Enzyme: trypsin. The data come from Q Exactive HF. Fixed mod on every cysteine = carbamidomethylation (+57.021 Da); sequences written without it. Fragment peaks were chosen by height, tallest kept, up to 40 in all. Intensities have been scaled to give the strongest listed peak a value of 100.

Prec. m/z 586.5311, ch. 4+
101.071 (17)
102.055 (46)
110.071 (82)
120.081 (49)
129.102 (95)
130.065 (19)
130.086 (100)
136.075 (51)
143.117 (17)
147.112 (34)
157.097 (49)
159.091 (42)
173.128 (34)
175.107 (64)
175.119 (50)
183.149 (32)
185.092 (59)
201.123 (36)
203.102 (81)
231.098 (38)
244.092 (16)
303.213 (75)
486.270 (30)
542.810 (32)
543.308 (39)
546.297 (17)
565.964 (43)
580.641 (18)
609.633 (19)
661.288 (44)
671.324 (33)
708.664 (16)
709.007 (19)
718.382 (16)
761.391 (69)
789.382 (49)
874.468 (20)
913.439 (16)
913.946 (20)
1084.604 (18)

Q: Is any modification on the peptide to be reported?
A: Nope.

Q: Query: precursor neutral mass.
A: M = (m/z − 1.00728) × 4 = 2342.095 Da.

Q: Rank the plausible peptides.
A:
#1 TTEWTECHVDPLLSQQDKR, probability 0.99

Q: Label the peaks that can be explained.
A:
- 101.071: imm(Q)
- 102.055: imm(E)
- 110.071: imm(H)
- 159.091: imm(W)
- 173.128: int. LS-CO
- 175.107: a2
- 175.119: y1
- 185.092: b2-H2O
- 201.123: int. LS
- 203.102: b2
- 231.098: int. TE
- 244.092: int. QD
- 303.213: y2
- 542.810: y9++
- 543.308: y9++ M+1
- 546.297: y4
- 671.324: y16+++
- 718.382: y12++
- 761.391: y6
- 874.468: y7
- 913.439: y15++
- 913.946: y15++ M+1
- 1084.604: y9

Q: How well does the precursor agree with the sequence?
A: The deviation from the calculated m/z of 586.5313 is -0.3 ppm.